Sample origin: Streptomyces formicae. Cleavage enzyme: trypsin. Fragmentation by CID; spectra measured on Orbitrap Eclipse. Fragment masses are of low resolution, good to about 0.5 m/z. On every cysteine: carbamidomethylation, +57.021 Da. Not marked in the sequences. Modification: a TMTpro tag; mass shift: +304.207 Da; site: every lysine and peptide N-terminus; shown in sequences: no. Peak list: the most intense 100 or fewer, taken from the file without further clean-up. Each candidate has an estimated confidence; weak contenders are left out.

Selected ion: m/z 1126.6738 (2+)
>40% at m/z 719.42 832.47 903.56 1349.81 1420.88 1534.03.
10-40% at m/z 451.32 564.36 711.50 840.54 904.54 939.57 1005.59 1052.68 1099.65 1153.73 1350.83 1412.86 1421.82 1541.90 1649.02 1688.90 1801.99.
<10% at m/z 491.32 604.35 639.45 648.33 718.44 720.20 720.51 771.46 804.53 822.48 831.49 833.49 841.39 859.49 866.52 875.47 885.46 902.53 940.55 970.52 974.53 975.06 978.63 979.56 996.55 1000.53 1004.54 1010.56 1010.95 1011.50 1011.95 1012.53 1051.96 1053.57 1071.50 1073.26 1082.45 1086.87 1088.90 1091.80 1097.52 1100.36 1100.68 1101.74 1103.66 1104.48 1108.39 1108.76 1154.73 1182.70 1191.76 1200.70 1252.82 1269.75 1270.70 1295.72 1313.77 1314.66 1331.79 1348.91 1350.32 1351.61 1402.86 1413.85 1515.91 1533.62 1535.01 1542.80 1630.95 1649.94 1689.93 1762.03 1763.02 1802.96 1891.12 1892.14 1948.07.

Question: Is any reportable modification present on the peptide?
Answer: Modifications to report: none.

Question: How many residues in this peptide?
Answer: It has 15 residues.

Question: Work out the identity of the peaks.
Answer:
451.32 → y1
564.36 → y2
711.50 → y3
840.54 → y4
939.57 → y5
1052.68 → y6
1153.73 → y7
1252.82 → y8
1349.81 → y9
1420.88 → y10
1534.03 → y11
1649.02 → y12
1762.03 → y13
491.32 → b2
604.35 → b3
719.42 → b4
832.47 → b5
903.56 → b6
1000.53 → b7
1099.65 → b8
1200.70 → b9
1313.77 → b10
1412.86 → b11
1541.90 → b12
1688.90 → b13
1801.99 → b14
822.48 → y4-H2O
1331.79 → y9-H2O
1402.86 → y10-H2O
1182.70 → b9-H2O
1295.72 → b10-H2O
804.53 → a5
875.47 → a6
833.49 → b5 M+1
841.39 → y4 M+1
904.54 → b6 M+1
940.55 → y5 M+1
1053.57 → y6 M+1
1154.73 → y7 M+1
1314.66 → b10 M+1
1413.85 → b11 M+1
1421.82 → y10 M+1
1535.01 → y11 M+1
1542.80 → b12 M+1
1649.94 → y12 M+1
1689.93 → b13 M+1
1763.02 → y13 M+1
1802.96 → b14 M+1

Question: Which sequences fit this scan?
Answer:
  GELDIAPVTLVEFLK (very strong, 99%)

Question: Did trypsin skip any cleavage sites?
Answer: Zero missed sites.

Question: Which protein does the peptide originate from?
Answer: Chorismate dehydratase (mqnA, A0A291QDT4), residues 76 to 90.